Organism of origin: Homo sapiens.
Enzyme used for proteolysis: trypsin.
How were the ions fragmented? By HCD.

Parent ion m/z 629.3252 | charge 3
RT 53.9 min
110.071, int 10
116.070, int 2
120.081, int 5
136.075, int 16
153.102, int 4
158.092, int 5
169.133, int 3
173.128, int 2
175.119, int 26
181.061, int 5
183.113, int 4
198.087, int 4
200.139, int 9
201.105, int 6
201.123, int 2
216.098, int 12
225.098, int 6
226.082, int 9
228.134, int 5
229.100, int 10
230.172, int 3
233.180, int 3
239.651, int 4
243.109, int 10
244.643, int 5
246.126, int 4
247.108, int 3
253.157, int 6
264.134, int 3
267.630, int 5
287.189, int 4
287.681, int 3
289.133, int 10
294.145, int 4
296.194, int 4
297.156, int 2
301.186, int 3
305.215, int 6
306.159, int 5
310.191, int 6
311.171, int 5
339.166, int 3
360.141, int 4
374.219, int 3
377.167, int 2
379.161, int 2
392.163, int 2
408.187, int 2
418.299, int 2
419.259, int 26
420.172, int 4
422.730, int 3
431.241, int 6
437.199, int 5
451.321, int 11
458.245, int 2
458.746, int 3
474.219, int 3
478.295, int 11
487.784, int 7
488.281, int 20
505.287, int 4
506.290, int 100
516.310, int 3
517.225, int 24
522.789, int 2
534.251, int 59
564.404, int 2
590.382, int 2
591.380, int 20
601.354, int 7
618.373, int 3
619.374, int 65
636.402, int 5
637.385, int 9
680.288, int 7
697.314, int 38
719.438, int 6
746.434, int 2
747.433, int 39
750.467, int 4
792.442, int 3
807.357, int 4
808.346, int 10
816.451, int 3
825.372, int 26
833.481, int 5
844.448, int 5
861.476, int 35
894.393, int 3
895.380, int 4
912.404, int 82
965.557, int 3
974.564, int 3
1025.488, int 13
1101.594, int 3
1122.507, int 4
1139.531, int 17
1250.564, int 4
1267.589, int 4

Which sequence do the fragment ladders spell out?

The precursor is at m/z 629.3252, its charge is 3+, and its neutral mass is 1884.954 Da.

For the y series, read from the C-terminus and start from water plus a proton (19.018):
y1 175.119: +156.101 = R
y2 306.159: +131.040 = M
y3 437.199: +131.040 = M
y4 534.251: +97.052 = P
y5 697.314: +163.063 = Y
y6 825.372: +128.058 = Q
y7 912.404: +87.032 = S
y8 1025.488: +113.084 = L/I
y9 1139.531: +114.043 = N
y10 1267.589: +128.058 = Q
Last y -> MH+ (whole peptide): 618.37 = residues left unassigned

b-ion ladder, read starting at the N-terminus, from a single proton (1.007):
b1 419.259: +418.252 = N with the terminal +304.21
b2 506.290: +87.031 = S
b3 619.374: +113.084 = L/I
b4 747.433: +128.059 = Q
b5 861.476: +114.043 = N
b6 974.564: +113.088 = L/I

[TMTpro]-NSLQNLSQYPMMR, calculated mass 1884.951 Da, is the peptide that was matched. The masses do not tell L from I, so that choice is not read from the ladders.

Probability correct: 99%
Fragment matches: [(136.075, "imm Y"), (158.092, "y1-NH3"), (173.128, "SL-CO internal"), (175.119, "y1"), (183.113, "SL-H2O internal"), (198.087, "SQ-H2O internal"), (200.139, "NL-CO internal"), (201.105, "PM-CO internal"), (201.123, "SL internal"), (216.098, "SQ internal"), (228.134, "NL internal"), (229.100, "PM internal"), (243.109, "QN internal"), (267.630, "y4²⁺"), (289.133, "y2-NH3"), (305.215, "whole tag"), (306.159, "y2"), (360.141, "PMM internal"), (379.161, "SQY internal"), (392.163, "YPM internal"), (419.259, "b1"), (420.172, "y3-NH3"), (437.199, "y3"), (478.295, "a2"), (488.281, "b2-H2O"), (506.290, "b2"), (517.225, "y4-NH3"), (534.251, "y4"), (591.380, "a3"), (619.374, "b3"), (680.288, "y5-NH3"), (697.314, "y5"), (719.438, "a4"), (747.433, "b4"), (808.346, "y6-NH3"), (825.372, "y6"), (833.481, "a5"), (844.448, "b5-NH3"), (861.476, "b5"), (894.393, "y7-H2O"), (895.380, "y7-NH3"), (912.404, "y7"), (974.564, "b6"), (1025.488, "y8"), (1122.507, "y9-NH3"), (1139.531, "y9"), (1250.564, "y10-NH3"), (1267.589, "y10")]